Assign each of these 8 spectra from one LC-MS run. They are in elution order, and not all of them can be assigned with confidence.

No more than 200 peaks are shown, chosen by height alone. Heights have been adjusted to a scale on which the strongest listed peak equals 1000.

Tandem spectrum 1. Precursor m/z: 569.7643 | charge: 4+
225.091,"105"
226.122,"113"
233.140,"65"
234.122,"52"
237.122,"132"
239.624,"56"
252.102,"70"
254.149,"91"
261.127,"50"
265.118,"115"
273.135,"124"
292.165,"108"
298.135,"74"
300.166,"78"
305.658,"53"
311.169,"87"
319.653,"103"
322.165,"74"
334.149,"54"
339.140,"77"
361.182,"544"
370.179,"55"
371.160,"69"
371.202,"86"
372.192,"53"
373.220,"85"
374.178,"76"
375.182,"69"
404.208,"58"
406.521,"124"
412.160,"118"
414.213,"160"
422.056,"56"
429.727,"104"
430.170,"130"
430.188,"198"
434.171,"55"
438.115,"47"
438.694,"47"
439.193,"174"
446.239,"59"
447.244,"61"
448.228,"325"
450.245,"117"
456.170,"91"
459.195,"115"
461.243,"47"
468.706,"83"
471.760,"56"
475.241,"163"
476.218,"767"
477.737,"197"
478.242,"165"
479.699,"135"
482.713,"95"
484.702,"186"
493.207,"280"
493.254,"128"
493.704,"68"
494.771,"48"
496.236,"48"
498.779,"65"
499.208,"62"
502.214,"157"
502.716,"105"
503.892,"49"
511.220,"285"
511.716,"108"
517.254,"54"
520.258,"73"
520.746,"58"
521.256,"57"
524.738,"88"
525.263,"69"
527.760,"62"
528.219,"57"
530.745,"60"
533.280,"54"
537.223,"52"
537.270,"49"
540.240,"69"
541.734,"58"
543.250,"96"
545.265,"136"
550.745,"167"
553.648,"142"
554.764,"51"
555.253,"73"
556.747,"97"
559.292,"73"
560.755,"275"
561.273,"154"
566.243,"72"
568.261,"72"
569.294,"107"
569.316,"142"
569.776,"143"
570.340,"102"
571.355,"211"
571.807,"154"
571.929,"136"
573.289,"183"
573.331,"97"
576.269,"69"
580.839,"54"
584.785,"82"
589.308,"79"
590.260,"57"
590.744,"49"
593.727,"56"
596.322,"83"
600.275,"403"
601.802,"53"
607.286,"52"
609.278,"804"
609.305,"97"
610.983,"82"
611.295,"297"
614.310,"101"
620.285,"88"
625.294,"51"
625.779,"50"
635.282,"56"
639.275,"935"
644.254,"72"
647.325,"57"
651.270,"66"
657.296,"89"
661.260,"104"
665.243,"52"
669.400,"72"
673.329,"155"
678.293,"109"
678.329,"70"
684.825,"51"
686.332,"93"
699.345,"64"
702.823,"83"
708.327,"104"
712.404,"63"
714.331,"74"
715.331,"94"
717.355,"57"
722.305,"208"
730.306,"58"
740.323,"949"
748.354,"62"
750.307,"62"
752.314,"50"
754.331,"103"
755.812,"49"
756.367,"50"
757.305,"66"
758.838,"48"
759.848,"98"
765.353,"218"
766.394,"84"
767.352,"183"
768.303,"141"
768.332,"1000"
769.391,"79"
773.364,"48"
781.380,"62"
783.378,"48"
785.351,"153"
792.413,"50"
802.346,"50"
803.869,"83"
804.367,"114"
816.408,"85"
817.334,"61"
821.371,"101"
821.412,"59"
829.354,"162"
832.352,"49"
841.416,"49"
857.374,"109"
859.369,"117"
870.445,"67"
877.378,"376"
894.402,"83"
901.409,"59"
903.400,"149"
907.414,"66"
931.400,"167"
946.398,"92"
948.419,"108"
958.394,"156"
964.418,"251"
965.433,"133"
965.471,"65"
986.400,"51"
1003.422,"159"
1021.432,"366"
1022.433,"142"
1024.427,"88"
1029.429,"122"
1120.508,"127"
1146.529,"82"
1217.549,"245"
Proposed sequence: (-17.03)-QNLHYEYKPVGSHTYDGER (confidence 99%)
Peak assignments:
mz,ion
237.12,TY-CO internal
254.15,PVG internal
265.12,TY internal
292.17,YK internal
311.17,a3
361.18,y3
374.18,y10 3+
406.52,y11 3+
412.16,HYE-H2O internal
414.21,LHY internal
430.17,HYE internal
430.19,y7-H2O 2+
439.19,y7 2+
448.23,a4
459.20,b4-NH3
476.22,b4
478.24,PVGSH internal
482.71,y8 2+
502.21,y9-H2O 2+
502.72,y9-H2O 2+ isotope
511.22,y9 2+
560.76,y10 2+
600.28,y11-H2O 2+
609.28,y11 2+
639.28,y5
673.33,y12 2+
722.31,y6-H2O
740.32,y6
750.31,b6-H2O
759.85,b13-H2O 2+
768.33,b6
859.37,y7-H2O
877.38,y7
903.40,a7
931.40,b7
946.40,y8-H2O
964.42,y8
1003.42,y9-H2O
1021.43,y9
1022.43,y9 isotope
1120.51,y10
1217.55,y11

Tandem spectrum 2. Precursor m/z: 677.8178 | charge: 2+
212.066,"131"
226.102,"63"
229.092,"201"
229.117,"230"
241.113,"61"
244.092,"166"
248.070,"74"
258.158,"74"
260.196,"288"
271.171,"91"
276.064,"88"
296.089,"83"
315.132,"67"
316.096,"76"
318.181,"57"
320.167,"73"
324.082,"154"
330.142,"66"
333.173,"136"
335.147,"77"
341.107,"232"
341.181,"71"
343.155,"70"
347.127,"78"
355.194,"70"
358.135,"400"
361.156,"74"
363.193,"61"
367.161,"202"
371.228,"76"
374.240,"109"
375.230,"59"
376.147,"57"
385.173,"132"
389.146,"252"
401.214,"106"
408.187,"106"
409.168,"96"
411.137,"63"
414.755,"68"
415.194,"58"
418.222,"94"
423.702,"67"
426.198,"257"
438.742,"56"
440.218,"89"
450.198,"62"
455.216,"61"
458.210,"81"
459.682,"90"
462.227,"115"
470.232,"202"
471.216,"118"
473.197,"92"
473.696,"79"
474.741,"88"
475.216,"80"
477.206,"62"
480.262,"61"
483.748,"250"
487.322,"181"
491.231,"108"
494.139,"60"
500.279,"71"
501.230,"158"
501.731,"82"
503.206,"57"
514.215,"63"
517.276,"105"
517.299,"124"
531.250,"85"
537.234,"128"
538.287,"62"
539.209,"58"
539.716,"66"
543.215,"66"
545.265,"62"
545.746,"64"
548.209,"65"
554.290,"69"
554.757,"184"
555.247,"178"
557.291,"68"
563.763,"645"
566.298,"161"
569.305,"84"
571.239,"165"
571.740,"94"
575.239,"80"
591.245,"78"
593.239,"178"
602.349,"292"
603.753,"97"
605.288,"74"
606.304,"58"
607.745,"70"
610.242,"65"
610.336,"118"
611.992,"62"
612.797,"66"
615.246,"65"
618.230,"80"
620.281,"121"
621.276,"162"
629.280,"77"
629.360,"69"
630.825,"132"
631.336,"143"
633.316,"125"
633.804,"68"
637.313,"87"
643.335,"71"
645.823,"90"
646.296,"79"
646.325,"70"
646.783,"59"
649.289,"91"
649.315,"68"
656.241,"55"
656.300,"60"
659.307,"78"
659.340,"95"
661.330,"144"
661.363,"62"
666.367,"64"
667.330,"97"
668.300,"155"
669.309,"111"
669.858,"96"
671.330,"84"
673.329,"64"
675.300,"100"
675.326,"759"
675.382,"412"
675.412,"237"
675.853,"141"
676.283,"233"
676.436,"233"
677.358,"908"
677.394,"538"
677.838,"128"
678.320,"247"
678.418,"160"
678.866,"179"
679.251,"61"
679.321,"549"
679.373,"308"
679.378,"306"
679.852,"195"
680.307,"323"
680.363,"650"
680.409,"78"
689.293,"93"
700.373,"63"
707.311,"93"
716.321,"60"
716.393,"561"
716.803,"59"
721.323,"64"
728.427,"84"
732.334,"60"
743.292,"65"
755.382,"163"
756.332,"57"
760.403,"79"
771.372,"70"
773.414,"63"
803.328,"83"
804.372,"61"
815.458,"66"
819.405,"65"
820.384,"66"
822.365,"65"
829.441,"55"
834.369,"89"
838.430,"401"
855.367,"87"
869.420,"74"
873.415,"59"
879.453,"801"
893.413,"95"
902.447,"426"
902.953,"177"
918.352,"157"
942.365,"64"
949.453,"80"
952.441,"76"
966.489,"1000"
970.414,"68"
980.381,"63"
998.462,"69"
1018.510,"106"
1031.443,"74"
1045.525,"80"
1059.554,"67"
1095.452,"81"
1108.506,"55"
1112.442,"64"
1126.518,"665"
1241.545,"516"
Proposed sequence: IDC(+57.02)SYNDLNIK (confidence 99%)
Peak assignments:
mz,ion
229.12,b2
260.20,y2
361.16,a3
374.24,y3
389.15,b3
474.74,y8-H2O 2+
483.75,y8 2+
487.32,y4
554.76,y9-H2O 2+
555.25,y9-NH3 2+
563.76,y9 2+
602.35,y5
621.28,y10 2+
716.39,y6
879.45,y7
949.45,y8-NH3
966.49,y8
1108.51,y9-H2O
1126.52,y9
1241.55,y10
Looks chimeric with: NNEITAEEITERDEGALK/3 at m/z 678.00, with b2 229.09, b3 358.14, b4 471.22, y5 517.30, y9 1018.51

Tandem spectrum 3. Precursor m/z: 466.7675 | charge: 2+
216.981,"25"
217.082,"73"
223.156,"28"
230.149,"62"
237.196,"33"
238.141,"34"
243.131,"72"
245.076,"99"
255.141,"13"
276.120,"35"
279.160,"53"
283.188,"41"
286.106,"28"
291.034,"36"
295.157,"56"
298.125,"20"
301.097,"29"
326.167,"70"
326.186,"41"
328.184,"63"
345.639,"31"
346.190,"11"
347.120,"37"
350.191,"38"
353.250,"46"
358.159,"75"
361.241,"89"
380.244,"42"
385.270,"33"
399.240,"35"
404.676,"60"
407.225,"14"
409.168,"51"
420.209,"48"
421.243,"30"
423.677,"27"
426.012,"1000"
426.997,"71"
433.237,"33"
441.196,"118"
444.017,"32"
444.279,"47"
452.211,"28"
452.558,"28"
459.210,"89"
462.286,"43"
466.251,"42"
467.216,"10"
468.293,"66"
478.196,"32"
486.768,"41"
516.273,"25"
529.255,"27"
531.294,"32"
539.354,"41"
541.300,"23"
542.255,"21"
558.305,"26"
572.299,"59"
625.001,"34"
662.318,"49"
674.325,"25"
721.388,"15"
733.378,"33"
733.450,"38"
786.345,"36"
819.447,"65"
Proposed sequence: EEVTLLTK (confidence 70%)
Peak assignments:
mz,ion
230.15,y2-H2O
358.16,b3
361.24,y3
441.20,b4-H2O
459.21,b4
572.30,b5

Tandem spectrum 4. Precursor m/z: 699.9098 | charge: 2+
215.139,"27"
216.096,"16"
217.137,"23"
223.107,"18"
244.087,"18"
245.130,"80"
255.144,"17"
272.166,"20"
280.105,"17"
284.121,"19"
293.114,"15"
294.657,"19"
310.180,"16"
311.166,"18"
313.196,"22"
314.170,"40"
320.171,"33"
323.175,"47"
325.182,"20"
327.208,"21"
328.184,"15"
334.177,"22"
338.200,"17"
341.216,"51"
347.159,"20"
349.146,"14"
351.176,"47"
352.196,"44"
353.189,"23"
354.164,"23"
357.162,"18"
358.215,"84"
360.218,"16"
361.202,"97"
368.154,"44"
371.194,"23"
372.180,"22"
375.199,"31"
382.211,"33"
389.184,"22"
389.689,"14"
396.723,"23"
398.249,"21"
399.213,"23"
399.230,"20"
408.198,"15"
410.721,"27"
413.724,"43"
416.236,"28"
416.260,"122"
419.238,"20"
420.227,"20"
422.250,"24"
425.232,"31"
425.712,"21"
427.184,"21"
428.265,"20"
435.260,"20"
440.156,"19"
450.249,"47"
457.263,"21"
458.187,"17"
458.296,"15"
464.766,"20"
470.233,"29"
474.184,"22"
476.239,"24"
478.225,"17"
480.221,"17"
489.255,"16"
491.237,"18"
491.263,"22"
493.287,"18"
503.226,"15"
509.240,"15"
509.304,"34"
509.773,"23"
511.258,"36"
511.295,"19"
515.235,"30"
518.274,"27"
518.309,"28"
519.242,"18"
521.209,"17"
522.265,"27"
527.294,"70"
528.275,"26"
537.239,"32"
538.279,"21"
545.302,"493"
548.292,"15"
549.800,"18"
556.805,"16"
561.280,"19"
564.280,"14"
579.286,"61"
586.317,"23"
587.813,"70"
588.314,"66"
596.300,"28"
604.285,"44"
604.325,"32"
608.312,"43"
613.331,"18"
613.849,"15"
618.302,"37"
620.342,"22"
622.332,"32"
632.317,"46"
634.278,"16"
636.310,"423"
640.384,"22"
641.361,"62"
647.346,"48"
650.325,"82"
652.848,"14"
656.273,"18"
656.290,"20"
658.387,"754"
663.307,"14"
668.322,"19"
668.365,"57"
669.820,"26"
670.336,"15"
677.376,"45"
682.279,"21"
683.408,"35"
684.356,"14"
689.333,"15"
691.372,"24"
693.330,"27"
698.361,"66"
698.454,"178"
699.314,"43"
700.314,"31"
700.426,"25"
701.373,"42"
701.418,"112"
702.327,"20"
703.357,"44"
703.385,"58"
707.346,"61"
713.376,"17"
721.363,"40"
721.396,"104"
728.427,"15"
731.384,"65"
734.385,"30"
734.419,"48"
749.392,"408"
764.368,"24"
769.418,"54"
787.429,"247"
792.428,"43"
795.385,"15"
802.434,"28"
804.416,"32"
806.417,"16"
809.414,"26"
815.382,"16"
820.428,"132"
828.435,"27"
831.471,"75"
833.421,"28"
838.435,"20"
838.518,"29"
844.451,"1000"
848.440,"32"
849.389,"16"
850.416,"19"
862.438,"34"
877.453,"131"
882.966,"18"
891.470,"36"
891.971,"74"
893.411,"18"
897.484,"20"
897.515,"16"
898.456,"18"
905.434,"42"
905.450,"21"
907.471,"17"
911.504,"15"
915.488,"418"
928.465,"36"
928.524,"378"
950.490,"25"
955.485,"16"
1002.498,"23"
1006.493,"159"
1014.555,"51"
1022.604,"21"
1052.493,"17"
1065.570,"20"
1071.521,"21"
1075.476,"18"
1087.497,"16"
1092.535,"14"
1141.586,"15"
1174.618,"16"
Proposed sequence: LMLLPPPQPAPPK (confidence 90%)
Peak assignments:
mz,ion
217.14,a2
245.13,b2
341.22,y3
358.22,b3
416.24,y8 2+
464.77,y9 2+
509.30,y5
620.34,y6-NH3
734.42,y7
831.47,y8
911.50,y9-NH3
928.52,y9

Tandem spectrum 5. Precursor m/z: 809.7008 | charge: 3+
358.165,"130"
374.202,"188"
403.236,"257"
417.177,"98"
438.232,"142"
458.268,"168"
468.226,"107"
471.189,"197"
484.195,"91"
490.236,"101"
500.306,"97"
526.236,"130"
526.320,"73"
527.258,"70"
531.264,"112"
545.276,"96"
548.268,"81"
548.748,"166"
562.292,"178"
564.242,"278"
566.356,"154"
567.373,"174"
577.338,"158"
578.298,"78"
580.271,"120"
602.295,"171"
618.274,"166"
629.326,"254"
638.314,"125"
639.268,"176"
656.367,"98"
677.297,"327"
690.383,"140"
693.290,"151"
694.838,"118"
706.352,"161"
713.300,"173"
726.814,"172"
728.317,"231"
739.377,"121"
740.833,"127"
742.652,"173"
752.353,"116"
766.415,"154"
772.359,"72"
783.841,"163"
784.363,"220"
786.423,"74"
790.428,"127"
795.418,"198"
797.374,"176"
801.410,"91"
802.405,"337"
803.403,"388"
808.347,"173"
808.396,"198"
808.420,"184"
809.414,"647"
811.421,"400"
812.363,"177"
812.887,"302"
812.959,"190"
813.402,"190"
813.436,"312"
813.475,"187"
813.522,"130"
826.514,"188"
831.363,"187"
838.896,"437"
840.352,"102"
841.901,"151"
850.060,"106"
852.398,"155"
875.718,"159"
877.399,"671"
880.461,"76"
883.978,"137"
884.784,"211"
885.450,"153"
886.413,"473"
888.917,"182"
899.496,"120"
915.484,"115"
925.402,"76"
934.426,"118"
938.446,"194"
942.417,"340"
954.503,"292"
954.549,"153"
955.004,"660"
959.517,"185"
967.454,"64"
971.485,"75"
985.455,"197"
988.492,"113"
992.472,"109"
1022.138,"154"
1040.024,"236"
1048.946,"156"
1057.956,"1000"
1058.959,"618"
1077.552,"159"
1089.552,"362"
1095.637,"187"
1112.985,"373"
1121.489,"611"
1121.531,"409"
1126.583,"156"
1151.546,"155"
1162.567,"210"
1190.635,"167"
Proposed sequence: ALQMTEWLDENKQFEMEER (confidence 90%)
Peak assignments:
mz,ion
527.26,b5-H2O
545.28,b5
548.75,y8 2+
564.24,y4
693.29,y5
784.36,y12 2+
840.35,y6
877.40,y13 2+
1048.95,y16-H2O 2+
1057.96,y16 2+
1112.99,y17-H2O 2+

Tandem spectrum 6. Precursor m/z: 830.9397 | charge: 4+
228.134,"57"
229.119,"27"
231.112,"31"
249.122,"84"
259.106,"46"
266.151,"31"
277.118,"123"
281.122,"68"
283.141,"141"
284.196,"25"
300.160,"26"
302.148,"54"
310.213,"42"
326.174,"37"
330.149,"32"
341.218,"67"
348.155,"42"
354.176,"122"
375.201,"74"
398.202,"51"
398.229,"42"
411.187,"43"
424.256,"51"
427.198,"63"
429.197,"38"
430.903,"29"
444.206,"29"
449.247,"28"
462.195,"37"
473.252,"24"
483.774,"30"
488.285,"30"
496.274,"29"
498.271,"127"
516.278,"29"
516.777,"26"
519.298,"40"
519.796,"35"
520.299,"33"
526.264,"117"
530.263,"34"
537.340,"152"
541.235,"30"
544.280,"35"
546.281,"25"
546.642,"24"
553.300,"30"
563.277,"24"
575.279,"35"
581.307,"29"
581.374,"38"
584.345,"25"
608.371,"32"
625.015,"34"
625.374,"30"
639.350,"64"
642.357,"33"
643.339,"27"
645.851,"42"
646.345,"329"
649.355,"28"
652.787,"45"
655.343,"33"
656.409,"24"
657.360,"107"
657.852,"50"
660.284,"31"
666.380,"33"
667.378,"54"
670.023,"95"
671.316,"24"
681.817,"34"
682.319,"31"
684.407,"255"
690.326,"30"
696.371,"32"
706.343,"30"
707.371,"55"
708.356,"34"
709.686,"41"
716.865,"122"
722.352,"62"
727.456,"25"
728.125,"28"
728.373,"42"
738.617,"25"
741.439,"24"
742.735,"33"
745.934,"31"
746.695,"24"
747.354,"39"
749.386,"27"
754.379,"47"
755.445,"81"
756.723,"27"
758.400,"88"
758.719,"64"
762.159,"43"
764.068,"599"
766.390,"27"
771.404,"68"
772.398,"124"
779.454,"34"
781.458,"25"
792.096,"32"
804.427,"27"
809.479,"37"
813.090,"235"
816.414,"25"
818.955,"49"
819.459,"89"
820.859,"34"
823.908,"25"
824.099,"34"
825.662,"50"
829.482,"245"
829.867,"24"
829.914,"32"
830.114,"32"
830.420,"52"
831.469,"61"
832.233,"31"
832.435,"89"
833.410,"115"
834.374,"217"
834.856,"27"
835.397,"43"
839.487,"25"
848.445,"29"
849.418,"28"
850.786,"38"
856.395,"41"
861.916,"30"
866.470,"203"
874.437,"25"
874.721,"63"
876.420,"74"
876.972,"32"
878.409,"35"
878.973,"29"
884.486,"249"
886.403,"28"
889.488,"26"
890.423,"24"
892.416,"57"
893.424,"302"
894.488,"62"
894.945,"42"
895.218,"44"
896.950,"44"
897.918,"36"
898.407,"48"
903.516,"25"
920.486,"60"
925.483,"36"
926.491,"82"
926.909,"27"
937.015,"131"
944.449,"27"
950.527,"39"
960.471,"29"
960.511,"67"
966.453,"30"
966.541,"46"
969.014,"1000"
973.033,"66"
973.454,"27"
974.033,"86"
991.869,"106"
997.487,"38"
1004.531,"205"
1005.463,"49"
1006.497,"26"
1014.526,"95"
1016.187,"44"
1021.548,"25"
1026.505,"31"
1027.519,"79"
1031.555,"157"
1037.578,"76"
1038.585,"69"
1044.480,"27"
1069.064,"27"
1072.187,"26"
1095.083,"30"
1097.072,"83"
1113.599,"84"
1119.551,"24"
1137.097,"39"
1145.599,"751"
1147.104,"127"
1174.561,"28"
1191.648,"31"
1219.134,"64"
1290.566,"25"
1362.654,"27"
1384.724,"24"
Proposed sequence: EFAPVINLFPGQAPSDM(+15.99)TVAQRPEKPPVLR (confidence 90%)
Peak assignments:
mz,ion
228.13,IN internal
249.12,a2
259.11,b2-H2O
277.12,b2
283.14,PGQ internal
302.15,FPG internal
310.21,PVI internal
341.22,INL internal
348.16,b3
354.18,PGQA internal
375.20,NLF internal
424.26,PVIN internal
427.20,b4-H2O
488.29,INLF internal
516.28,a5
526.26,b5-H2O
537.34,PVINL internal
544.28,b5
546.64,y14 3+
581.37,y5
639.35,b6-H2O
646.35,y17 3+
657.36,b6
670.02,y18 3+
684.41,PVINLF internal
745.93,y13 2+
754.38,b7-NH3
764.07,y21 3+
771.40,b7
813.09,y22 3+
819.46,y14 2+
850.79,y23 3+
866.47,b8-H2O
876.97,y15 2+
884.49,b8
920.49,y16 2+
926.49,y25 3+
937.02,y17-CH4SO 2+
969.01,y17 2+
991.87,y27 3+
1004.53,y18 2+
1014.53,b9-NH3
1031.56,b9
1097.07,y20 2+
1113.60,y21-CH4SO 2+
1145.60,y21 2+
1219.13,y22 2+
1384.72,b13

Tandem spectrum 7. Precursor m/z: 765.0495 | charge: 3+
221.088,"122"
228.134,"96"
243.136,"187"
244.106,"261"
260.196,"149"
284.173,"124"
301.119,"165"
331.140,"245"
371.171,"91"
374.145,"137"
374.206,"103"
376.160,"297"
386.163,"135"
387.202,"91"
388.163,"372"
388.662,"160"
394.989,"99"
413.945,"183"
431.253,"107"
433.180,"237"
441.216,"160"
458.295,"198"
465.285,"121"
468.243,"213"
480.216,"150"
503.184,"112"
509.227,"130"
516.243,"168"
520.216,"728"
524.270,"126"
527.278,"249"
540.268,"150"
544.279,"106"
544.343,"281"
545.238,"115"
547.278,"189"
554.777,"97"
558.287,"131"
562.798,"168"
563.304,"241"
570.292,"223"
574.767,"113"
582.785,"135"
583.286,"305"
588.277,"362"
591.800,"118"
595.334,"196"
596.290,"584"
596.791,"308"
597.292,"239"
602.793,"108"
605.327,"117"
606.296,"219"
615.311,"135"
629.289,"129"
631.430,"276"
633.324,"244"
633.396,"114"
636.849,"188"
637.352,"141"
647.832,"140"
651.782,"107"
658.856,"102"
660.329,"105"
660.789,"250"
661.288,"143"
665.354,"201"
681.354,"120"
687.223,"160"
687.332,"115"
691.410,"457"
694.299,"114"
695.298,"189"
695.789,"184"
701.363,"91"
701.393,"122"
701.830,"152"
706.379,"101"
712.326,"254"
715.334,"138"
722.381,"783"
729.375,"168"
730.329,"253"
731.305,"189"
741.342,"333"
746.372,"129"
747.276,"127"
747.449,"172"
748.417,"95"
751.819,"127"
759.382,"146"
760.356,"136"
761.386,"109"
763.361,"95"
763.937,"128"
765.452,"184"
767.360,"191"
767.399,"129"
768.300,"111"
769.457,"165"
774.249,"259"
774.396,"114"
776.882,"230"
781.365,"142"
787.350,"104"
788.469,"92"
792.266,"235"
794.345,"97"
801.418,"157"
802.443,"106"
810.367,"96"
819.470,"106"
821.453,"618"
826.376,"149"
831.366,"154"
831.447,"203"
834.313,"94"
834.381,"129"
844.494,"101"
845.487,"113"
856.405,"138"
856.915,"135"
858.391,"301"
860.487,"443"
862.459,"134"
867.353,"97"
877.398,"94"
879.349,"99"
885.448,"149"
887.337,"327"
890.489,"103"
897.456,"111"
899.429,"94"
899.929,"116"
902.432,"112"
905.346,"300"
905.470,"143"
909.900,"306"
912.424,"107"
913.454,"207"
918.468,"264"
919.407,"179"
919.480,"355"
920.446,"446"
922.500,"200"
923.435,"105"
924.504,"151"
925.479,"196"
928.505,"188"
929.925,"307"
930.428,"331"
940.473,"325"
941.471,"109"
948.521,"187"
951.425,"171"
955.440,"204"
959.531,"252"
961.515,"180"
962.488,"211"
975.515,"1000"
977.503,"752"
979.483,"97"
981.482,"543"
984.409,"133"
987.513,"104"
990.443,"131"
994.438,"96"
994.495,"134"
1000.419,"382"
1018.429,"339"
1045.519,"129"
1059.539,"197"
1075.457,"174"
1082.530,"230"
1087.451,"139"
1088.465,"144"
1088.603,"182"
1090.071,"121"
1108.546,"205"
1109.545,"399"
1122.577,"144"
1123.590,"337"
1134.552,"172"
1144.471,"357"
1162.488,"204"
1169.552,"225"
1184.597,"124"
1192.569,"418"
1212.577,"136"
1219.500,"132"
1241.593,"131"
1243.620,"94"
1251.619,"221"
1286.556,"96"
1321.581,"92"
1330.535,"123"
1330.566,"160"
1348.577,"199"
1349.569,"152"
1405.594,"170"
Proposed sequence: NHMVFTPLLASTC(+57.02)VGTLEFR (confidence 90%)
Peak assignments:
mz,ion
527.28,b9 2+
547.28,y4-NH3
562.80,b10 2+
629.29,b5
647.83,b12-H2O 2+
665.35,y5
681.35,y18 3+
712.33,b6-H2O
722.38,y6
730.33,b6
759.38,precursor-NH3 3+
810.37,b7-NH3
821.45,y7
856.41,b16-H2O 2+
897.46,y16-H2O 2+
913.45,b17-NH3 2+
923.44,b8-NH3
940.47,b8
941.47,b8 isotope
981.48,y8
1082.53,y9
1090.07,y19 2+
1169.55,y10

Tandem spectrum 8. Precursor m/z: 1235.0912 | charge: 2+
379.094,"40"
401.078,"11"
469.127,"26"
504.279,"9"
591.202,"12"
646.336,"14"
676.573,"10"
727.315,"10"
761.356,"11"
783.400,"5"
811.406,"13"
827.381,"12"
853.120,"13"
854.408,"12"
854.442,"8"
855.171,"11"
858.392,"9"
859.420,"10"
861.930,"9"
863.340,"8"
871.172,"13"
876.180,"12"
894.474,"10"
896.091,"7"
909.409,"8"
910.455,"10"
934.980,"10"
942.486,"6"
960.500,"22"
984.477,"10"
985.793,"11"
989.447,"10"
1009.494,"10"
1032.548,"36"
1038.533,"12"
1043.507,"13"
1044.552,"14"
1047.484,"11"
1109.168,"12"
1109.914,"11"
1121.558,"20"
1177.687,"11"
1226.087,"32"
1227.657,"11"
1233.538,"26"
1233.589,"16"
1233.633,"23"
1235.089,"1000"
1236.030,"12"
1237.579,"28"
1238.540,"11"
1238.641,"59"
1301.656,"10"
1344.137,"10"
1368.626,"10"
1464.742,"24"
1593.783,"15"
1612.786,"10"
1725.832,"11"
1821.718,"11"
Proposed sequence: VTGNTGDVNFYAQLIDDAEGLEK (confidence 90%)
Peak assignments:
mz,ion
646.34,y6
727.32,b8-NH3
761.36,y7
854.41,y15-H2O 2+
858.39,b9
1226.09,precursor-H2O 2+
1235.09,precursor 2+
1301.66,y12
1464.74,y13
1593.78,b15
1725.83,y15

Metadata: The sample was taken from Arabidopsis thaliana. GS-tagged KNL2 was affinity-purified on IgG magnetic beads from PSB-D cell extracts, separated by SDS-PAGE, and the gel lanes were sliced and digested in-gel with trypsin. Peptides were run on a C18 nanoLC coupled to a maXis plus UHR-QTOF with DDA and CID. Experimental condition: extract: IgG bead affinity purification, in-gel tryptic digest. Peptides were generated by digestion with trypsin. Instrument for these spectra: maXis.